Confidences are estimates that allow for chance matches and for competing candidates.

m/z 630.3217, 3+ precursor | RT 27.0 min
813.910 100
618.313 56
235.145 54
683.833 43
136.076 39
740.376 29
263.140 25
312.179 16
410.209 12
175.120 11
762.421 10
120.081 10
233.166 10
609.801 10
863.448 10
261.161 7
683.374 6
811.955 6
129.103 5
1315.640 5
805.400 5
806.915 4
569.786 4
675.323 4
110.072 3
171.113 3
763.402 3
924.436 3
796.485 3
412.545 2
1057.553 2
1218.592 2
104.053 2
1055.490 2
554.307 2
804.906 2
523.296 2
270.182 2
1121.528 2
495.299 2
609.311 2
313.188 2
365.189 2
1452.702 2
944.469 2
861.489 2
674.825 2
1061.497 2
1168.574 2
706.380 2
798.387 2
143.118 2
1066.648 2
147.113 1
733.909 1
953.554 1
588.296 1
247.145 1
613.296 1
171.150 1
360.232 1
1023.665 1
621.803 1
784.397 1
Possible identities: {"YVFIMPPSRDELEHR": "99%"}
Formula: C85H129N23O24S
Calculated monoisotopic mass: 1887.9302 Da
Precursor mass error: +6.9 ppm
Explained intensity: 84%
Backbone bonds with an ion: 9 of 14
Neutral mass: 1887.943 Da
Stretches of unproven order: P7-E11, L12-E13
Explained peaks: 813.910 [y13^2+], 618.313 [y10^2+], 235.145 [a2], 683.833 [y11^2+], 136.076 [imm(Y)], 740.376 [y12^2+], 263.140 [b2], 312.179 [y2], 410.209 [b3], 175.120 [y1], 120.081 [imm(F)], 233.166 [internal FI-CO], 609.801 [y10-NH3^2+], 863.448 [y14^2+], 261.161 [internal FI], 805.400 [y13-NH3^2+], 569.786 [y9^2+], 675.323 [y11-NH3^2+], 110.072 [imm(H)], 1218.592 [y10-NH3], 104.053 [imm(M)], 554.307 [y4], 804.906 [y13-H2O^2+], 523.296 [b4], 495.299 [a4], 609.311 [y10-H2O^2+], 674.825 [y11-H2O^2+], 247.145 [internal VF], 360.232 [internal VFI]

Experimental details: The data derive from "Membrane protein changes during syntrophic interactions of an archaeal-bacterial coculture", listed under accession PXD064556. Species in the dataset: Nitratidesulfovibrio vulgaris str. Hildenborough and Methanococcus maripaludis S2. Conditions of this sample: material: whole cells; medium: CCMA medium, anaerobic, 37 °C; time: stationary phase. Digest: trypsin. Run on Orbitrap Exploris 480, fragmented with HCD.